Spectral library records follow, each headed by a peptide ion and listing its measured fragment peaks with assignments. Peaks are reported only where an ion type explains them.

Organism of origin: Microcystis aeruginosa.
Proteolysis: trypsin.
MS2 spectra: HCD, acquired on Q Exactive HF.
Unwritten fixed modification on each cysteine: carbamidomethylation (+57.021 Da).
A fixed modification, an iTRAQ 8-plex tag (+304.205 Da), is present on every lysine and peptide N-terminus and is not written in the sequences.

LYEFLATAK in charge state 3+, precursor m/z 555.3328
102.055	2056 E immonium
136.076	2610 Y immonium
155.081	891 int. AT-H2O
173.092	1140 int. AT
293.113	796 int. YE
305.208	2766 whole tag
390.298	832 a1
418.292	7379 b1
451.314	7913 y1
522.350	3078 y2
553.362	764 a2
581.354	3094 b2
623.401	2168 y3
676.423	791 y4-H2O
682.404	1071 a3
694.437	1536 y4
710.397	9999 b3
829.474	1344 a4
857.466	4888 b4
970.558	734 b5
Match probability: 0.99